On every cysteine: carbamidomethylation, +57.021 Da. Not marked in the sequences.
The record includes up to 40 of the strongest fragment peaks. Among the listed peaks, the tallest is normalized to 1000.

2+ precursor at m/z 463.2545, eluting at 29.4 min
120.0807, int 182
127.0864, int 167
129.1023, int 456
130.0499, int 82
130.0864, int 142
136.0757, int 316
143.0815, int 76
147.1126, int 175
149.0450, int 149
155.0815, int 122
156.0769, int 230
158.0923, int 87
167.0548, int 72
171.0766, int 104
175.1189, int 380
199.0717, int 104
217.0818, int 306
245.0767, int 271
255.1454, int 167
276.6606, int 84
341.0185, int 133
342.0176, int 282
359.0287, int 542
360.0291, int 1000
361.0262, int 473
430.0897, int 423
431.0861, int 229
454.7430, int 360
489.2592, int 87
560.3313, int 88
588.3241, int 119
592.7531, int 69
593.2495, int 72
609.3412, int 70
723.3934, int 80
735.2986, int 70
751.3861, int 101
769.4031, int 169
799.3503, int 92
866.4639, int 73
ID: RGFQVYR (confidence 95%)
PTMs: none
Elemental formula: C42H64N14O10
Matched intensity: 24%
Backbone bonds with an ion: 4 of 6
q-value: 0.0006
Neutral mass: 924.494 Da
Order not shown by the fragments: G2-Q4
Interpreted peaks: y1+ (175.1189), y6+ (769.4031), b4+ (489.2592), b5+ (588.3241), b6+ (751.3861), y1-NH3+ (158.0923), a5+ (560.3313), a6+ (723.3934), precursor-NH3++ (454.7430), imm(F) (120.0807), imm(Y) (136.0757)

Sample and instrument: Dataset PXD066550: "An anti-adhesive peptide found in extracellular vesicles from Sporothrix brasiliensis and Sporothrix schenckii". The sample is from Sporothrix sp. The digest was prepared with trypsin. Run on Orbitrap Exploris 480, fragmented with HCD.